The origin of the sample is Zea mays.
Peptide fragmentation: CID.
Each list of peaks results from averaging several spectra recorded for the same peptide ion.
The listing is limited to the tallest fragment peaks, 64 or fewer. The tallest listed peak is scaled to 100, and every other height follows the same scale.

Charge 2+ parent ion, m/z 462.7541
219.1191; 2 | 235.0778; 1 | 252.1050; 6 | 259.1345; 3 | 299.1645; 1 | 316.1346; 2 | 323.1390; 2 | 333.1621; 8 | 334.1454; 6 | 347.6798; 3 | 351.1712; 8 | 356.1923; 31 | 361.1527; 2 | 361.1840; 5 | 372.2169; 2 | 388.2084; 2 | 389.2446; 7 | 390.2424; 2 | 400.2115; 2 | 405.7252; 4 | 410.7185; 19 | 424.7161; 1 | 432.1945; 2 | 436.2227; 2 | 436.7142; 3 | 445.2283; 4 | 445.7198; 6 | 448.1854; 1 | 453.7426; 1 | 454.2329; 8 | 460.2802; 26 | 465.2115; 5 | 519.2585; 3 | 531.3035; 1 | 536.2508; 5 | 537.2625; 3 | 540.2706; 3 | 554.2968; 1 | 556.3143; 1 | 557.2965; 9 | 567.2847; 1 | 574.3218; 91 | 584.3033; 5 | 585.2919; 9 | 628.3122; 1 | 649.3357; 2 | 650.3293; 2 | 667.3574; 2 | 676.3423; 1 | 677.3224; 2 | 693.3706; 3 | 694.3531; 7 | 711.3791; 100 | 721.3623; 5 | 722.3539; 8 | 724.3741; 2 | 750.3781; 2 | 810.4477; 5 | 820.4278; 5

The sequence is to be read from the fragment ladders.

Precursor m/z 462.7541, charge 2+, neutral mass 923.494 Da.

Reading the y ions from the C-terminus, with water plus a proton (19.018) as the start:
y? 389.2446: +370.2268 = an unread stretch
y? 460.2802: +71.0356 = A
y? 574.3218: +114.0416 = N
y? 711.3791: +137.0573 = H
y? 810.4477: +99.0686 = V
From the last y ion to the intact peptide (MH+): 114.05 = N

With a proton (1.007) as the starting point, the b ladder from the N-terminus reads:
b? 351.1712: +350.1639 = an unread stretch
b? 465.2115: +114.0403 = N
b? 536.2508: +71.0393 = A
b? 649.3357: +113.0849 = L/I
b? 750.3781: +101.0424 = T
From the last b ion up to MH+ less water: 156.11 = R

The spectrum is assigned to NVHNALTR, calculated mass 923.494 Da. The mass differences alone cannot distinguish L from I.

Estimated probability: 99%
Fragment matches:
252.1050	int(HN)
259.1345	y2-NH3+
299.1645	int(NAL)
323.1390	int(HNA)
333.1621	b3-H2O+
334.1454	b3-NH3+
347.6798	y6-NH3++
351.1712	b3+
356.1923	y6++
372.2169	y3-NH3+
389.2446	y3+
390.2424	y3+ 13C
400.2115	int(NALT)
405.7252	y7++
436.2227	int(HNAL)
448.1854	b4-NH3+
453.7426	precursor-H2O++
454.2329	precursor-NH3++
460.2802	y4+
465.2115	b4+
536.2508	b5+
537.2625	b5+ 13C
556.3143	y5-H2O+
557.2965	y5-NH3+
574.3218	y5+
649.3357	b6+
650.3293	b6+ 13C
693.3706	y6-H2O+
694.3531	y6-NH3+
711.3791	y6+
750.3781	b7+
810.4477	y7+